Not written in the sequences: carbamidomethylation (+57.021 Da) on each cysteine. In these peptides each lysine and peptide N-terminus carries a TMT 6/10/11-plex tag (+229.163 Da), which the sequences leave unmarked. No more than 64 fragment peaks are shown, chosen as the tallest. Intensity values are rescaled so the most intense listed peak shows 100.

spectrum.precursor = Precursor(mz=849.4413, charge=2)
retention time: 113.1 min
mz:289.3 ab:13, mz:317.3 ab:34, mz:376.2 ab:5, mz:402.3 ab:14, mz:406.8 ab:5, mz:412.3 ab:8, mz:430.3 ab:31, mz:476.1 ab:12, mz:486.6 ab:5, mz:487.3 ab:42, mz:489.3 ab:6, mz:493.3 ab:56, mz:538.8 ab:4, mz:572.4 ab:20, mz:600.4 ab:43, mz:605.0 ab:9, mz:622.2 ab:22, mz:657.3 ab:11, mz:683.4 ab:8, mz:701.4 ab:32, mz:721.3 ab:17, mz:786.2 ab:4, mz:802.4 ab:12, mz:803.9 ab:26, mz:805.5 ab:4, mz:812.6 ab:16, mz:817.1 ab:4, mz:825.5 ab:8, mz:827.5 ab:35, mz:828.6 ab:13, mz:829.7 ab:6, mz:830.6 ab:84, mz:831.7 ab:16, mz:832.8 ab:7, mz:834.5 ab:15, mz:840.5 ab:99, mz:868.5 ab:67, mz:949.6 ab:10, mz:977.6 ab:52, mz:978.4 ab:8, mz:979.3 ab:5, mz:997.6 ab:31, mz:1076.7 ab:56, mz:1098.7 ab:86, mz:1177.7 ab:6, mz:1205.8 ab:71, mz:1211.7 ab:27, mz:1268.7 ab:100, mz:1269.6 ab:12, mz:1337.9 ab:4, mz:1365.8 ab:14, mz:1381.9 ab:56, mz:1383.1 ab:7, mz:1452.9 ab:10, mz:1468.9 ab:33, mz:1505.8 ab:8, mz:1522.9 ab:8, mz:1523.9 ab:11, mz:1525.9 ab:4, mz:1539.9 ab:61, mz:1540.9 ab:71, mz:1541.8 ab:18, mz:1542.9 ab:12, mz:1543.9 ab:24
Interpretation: SLGLTEFVECSAR
Estimated confidence: almost certain
Chemical formula: C70[13C]4H121N18[15N]O24S | Matched intensity: 74% | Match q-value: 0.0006 | Source protein: Rho-related protein rac1A (PAPYR_7226, A0ABQ8UJ44) | Location: 177-189 | Organism: Paratrimastix pyriformis | Residues the ladder does not order: none
Assigned peaks: [(493.3, "y4"), (622.2, "y5"), (721.3, "y6"), (868.5, "y7"), (997.6, "y8"), (1098.7, "y9"), (1211.7, "y10"), (1268.7, "y11"), (1381.9, "y12"), (317.3, "b1"), (430.3, "b2"), (487.3, "b3"), (600.4, "b4"), (701.4, "b5"), (830.6, "b6"), (977.6, "b7"), (1076.7, "b8"), (1205.8, "b9"), (1365.8, "b10"), (1452.9, "b11"), (1523.9, "b12"), (476.1, "y4-NH3"), (412.3, "b2-H2O"), (683.4, "b5-H2O"), (812.6, "b6-H2O"), (1505.8, "b12-H2O"), (289.3, "a1"), (402.3, "a2"), (572.4, "a4"), (949.6, "a7"), (1177.7, "a9"), (1337.9, "a10"), (840.5, "p-H2O++"), (831.7, "b6 M+1"), (978.4, "b7 M+1"), (1269.6, "y11 M+1"), (1383.1, "y12 M+1")]

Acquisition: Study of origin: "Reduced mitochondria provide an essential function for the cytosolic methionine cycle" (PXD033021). The sample comes from Paratrimastix pyriformis. Recorded for this sample: material: cells; tmt channels: differential centrifugation subcellular fractions (LOPIT). Proteolytic enzyme: trypsin. Instrument: Orbitrap Fusion, CID. Fragments were measured at unit resolution, so match them within 0.5 m/z.